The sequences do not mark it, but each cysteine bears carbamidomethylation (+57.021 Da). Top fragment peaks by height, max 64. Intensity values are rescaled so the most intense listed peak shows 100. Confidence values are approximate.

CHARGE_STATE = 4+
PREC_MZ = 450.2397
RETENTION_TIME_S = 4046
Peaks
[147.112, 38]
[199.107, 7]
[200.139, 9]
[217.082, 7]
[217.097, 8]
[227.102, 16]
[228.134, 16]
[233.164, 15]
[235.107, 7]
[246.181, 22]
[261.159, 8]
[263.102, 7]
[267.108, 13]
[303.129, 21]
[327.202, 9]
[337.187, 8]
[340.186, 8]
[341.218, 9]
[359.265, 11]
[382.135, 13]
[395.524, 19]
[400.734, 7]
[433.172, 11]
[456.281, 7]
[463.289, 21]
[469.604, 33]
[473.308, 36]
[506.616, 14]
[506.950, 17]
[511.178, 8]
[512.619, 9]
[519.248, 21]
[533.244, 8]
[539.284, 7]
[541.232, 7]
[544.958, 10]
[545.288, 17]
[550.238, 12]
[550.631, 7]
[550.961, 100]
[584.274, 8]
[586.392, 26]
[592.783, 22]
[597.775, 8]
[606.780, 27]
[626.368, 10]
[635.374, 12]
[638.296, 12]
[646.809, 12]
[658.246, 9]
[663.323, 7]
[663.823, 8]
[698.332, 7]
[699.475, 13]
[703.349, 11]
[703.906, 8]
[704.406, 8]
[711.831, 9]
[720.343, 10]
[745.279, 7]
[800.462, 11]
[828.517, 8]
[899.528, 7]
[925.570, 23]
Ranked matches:
- FDEHQ(deam)SKPEILNLVK | confident, 98%
Molecular formula: C81H128N20O26
Theoretical neutral mass: 1796.9309 Da
Bonds covered: 14 of 14
Source protein: Collagen alpha-3(VI) chain (COL6A3, P12111)
Measured neutral mass: 1796.930 Da
Residues whose order the peaks leave open: none
Marked peaks: 147.11 y1 | 199.11 internal PE-CO | 200.14 internal LN-CO | 217.08 internal Q(deam)S | 227.10 internal PE | 228.13 internal LN | 235.11 a2 | 246.18 y2 | 263.10 b2 | 267.11 internal EH | 327.20 internal NLV | 340.19 internal PEI | 341.22 internal ILN | 359.27 y3 | 382.14 internal DEH | 456.28 y4-NH3 | 463.29 y8²⁺ | 469.60 y12³⁺ | 473.31 y4 | 511.18 internal DEHQ(deam) | 512.62 y13³⁺ | 541.23 b9-H2O²⁺ | 550.24 b9²⁺ | 550.96 y14³⁺ | 586.39 y5 | 597.78 b10-H2O²⁺ | 606.78 b10²⁺ | 626.37 y11-H2O²⁺ | 635.37 y11²⁺ | 658.25 b5 | 663.32 b11²⁺ | 663.82 b11²⁺+i | 699.48 y6 | 703.91 y12²⁺ | 704.41 y12²⁺+i | 711.83 b12-NH3²⁺ | 720.34 b12²⁺ | 745.28 b6 | 828.52 y7 | 925.57 y8

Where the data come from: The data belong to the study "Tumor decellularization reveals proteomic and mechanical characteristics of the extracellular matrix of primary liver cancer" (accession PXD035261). The analysed material came from Homo sapiens. The proteins had been digested by trypsin. MS instrument: Orbitrap Fusion Lumos | fragmentation: HCD.